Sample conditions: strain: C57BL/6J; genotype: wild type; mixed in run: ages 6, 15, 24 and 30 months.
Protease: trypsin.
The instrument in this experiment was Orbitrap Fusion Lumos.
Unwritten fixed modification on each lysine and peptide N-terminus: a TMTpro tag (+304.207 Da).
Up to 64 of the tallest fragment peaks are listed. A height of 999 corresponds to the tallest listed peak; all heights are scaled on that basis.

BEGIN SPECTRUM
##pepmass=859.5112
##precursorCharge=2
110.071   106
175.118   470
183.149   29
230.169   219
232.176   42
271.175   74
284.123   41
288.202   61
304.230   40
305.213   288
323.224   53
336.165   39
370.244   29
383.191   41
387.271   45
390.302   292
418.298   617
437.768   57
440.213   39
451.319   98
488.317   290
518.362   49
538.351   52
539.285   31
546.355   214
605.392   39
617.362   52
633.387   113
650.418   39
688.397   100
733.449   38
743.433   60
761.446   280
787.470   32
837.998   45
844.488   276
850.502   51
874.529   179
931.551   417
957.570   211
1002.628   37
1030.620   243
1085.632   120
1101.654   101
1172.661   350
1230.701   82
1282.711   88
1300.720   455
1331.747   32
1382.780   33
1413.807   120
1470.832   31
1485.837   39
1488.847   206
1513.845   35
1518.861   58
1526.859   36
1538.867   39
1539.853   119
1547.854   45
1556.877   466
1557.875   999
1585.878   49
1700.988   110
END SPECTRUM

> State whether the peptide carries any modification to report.
No, none.

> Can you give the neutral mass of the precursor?
Evaluating 2 × (m/z − 1.00728) gives 1717.008 Da.

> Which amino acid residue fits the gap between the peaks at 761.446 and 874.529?
The gap amounts to 113.083; the matching residue is leucine or isoleucine (L/I) at residue mass 113.084.

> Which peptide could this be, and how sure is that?
LQSQLGVAETVLR
Probability correct: 0.99

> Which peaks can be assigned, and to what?
m/z 175.118: y1
m/z 271.175: y2-NH3
m/z 288.202: y2
m/z 305.213: intact tag
m/z 370.244: y3-NH3
m/z 387.271: y3
m/z 390.302: a1
m/z 418.298: b1
m/z 488.317: y4
m/z 518.362: a2
m/z 546.355: b2
m/z 605.392: a3
m/z 617.362: y5
m/z 633.387: b3
m/z 688.397: y6
m/z 733.449: a4
m/z 743.433: b4-H2O
m/z 761.446: b4
m/z 787.470: y7
m/z 844.488: y8
m/z 850.502: precursor-H2O^2
m/z 874.529: b5
m/z 931.551: b6
m/z 957.570: y9
m/z 1002.628: a7
m/z 1030.620: b7
m/z 1085.632: y10
m/z 1101.654: b8
m/z 1172.661: y11
m/z 1230.701: b9
m/z 1282.711: y12-H2O
m/z 1300.720: y12
m/z 1331.747: b10
m/z 1526.859: b12-NH3

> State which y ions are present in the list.
y1, y2, y3, y4, y5, y6, y7, y8, y9, y10, y11 and y12.

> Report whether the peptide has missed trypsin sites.
The peptide contains none.

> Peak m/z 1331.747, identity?
m/z 1331.747 is identified as b10, representing the first 10 residues (LQSQLGVAET), charge 1+.